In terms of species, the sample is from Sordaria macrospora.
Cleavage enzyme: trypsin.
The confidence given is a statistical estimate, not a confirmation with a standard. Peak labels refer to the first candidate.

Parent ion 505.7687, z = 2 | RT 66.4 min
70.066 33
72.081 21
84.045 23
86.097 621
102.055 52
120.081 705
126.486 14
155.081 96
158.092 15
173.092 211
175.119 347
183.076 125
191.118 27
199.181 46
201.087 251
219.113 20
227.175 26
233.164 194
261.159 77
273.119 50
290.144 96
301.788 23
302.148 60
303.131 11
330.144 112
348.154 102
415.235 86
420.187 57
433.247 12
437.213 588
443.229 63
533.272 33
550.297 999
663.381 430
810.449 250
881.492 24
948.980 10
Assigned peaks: 175.119 (y(1)) | 437.213 (y(3)) | 550.297 (y(4)) | 663.381 (y(5)) | 810.449 (y(6)) | 881.492 (y(7)) | 201.087 (b(2)) | 348.154 (b(3)) | 158.092 (y(1)-NH3) | 420.187 (y(3)-NH3) | 533.272 (y(4)-NH3) | 183.076 (b(2)-H2O) | 330.144 (b(3)-H2O) | 443.229 (b(4)-H2O) | 102.055 (a(1)) | 173.092 (a(2)) | 191.118 (int(AF-CO)) | 199.181 (int(IL-CO)) | 219.113 (int(AF)) | 227.175 (int(IL)) | 233.164 (int(FI-CO)) | 261.159 (int(FI)) | 84.045 (imm(E-H2O)) | 86.097 (imm(L/I)) | 120.081 (imm(F))
Peptide: EAFILDFR, probability 70% / EAFILFDR, probability 30%
The order of two neighbouring residues is in doubt.
Precursor neutral mass: 1009.523 Da